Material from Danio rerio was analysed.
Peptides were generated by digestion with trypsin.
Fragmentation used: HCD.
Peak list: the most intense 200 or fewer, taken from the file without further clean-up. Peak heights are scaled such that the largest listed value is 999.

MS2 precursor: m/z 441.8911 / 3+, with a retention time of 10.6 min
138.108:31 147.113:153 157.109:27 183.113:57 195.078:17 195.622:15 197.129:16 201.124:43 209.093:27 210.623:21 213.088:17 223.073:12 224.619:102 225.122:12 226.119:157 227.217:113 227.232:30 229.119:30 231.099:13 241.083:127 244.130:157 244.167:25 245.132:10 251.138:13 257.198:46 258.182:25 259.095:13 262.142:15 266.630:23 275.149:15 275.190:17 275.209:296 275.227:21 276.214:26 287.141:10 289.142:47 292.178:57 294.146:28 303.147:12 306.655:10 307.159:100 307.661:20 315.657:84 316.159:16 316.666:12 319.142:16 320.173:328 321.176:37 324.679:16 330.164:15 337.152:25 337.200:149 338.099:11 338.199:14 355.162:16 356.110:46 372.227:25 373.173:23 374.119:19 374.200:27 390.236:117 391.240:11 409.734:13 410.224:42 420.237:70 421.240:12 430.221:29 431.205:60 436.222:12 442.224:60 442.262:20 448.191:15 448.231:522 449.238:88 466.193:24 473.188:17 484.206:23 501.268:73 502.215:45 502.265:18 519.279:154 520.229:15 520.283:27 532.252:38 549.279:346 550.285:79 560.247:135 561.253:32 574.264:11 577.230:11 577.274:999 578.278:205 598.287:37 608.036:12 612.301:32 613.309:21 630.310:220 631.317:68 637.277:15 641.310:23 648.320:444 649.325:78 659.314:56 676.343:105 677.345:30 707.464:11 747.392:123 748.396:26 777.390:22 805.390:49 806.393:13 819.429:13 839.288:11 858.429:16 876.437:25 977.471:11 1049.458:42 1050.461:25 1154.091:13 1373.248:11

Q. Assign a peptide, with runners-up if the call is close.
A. RYQEVEEDKK
Conf.: 99%

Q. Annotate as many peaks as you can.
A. 138.108 y2²⁺, 147.113 y1, 195.622 y3²⁺, 201.124 int. EV-CO, 224.619 b3²⁺, 225.122 b3²⁺ M+1, 229.119 int. EV, 231.099 int. EE-CO, 241.083 int. EE-H2O, 244.130 int. DK, 245.132 int. DK M+1, 251.138 y4-H2O²⁺, 257.198 y2-H2O, 258.182 y2-NH3, 259.095 int. EE, 275.209 y2, 276.214 y2 M+1, 289.142 b4²⁺, 292.178 a2, 303.147 b2-NH3, 315.657 y5-H2O²⁺, 316.159 y5-H2O²⁺ M+1, 320.173 b2, 321.176 b2 M+1, 330.164 b5-NH3²⁺, 355.162 int. EDK-H2O, 356.110 int. EED-H2O, 372.227 y3-H2O, 373.173 int. EDK, 374.119 int. EED, 374.200 y6²⁺, 390.236 y3, 391.240 y3 M+1, 420.237 a3, 421.240 a3 M+1, 430.221 b3-H2O, 431.205 b3-NH3, 448.231 b3, 449.238 b3 M+1, 473.188 int. VEED, 501.268 y4-H2O, 502.215 int. EEDK, 519.279 y4, 520.283 y4 M+1, 549.279 a4, 550.285 a4 M+1, 560.247 b4-NH3, 561.253 b4-NH3 M+1, 577.274 b4, 578.278 b4 M+1, 630.310 y5-H2O, 631.317 y5-H2O M+1, 648.320 y5, 649.325 y5 M+1, 659.314 b5-NH3, 676.343 b5, 677.345 b5 M+1, 747.392 y6, 748.396 y6 M+1, 777.390 a6, 805.390 b6, 806.393 b6 M+1, 858.429 y7-H2O, 876.437 y7, 1049.458 b8, 1050.461 b8 M+1

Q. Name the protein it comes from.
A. Coiled-coil domain-containing protein 9B isoform X1 (ccdc9b, A0AB32TCL2), residues 59 to 68.

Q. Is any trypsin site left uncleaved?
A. Missed cleavages: 2; C-terminal to R1 and K9.